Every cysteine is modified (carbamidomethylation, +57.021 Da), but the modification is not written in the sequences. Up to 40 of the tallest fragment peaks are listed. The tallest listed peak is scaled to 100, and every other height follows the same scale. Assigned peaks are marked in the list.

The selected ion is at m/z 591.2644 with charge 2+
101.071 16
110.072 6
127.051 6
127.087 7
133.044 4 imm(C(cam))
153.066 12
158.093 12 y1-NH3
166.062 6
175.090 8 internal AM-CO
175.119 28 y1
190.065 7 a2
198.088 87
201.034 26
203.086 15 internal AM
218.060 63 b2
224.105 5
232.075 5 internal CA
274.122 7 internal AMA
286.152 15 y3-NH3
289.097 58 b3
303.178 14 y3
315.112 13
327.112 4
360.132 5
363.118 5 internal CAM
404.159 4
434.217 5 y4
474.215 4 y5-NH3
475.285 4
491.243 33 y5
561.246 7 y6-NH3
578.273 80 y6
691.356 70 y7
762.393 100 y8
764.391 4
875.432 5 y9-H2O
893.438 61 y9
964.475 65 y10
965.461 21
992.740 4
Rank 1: GCAMALSGMGAR
Conf.: very high, 99%
Precursor error: -0.7 ppm | Explained intensity: 75% | Backbone bonds with an ion: 9 of 11 | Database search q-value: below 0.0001 | Neutral mass: 1180.514 Da

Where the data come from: The sample analysed here came from Neurospora crassa. Sample details: strain: FGSC 2489; genotype: wild type; medium: Vogel's salts, pre-grown on 2% sucrose; treatment: D-xylose; dose: 2 mM; time: 2 minute. enzyme=trypsin. Measured on Q Exactive.